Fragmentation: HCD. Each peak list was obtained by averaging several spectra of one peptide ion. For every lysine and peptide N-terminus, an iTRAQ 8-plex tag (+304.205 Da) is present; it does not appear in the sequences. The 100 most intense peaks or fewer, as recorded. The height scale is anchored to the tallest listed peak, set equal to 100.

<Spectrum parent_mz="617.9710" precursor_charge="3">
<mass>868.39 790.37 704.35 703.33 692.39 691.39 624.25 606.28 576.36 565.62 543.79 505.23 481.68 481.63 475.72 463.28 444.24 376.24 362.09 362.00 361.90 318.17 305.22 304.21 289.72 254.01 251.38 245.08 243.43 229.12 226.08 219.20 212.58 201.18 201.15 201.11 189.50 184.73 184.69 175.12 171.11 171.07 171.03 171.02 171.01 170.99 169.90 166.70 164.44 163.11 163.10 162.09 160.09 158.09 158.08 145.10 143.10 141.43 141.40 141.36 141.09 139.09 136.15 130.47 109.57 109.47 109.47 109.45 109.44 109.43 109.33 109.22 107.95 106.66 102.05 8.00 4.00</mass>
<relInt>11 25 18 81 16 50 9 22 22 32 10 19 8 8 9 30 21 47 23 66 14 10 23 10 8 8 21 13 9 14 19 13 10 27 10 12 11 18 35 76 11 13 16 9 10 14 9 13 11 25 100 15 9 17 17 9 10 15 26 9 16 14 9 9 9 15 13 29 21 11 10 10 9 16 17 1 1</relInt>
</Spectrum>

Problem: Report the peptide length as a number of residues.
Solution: Its length is 15 residues.

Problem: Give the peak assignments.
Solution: 175.12 = y1 | 505.23 = y5 | 606.28 = y6 | 703.33 = y7 | 790.37 = y8 | 376.24 = b1 | 463.28 = b2 | 576.36 = b3 | 691.39 = b4 | 158.09 = y1-NH3 | 102.05 = imm E | 305.22 = tag ion | 692.39 = b4 M+1 | 704.35 = y7 M+1

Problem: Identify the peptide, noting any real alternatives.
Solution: ASLDENQSPTSGGER
Estimated probability: 99%

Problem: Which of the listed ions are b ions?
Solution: b1, b2, b3 and b4.

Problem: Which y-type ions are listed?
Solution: y1, y5, y6, y7 and y8.

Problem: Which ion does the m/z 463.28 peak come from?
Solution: What appears at m/z 463.28 is b2, namely the first 2 residues (AS), charge 1+.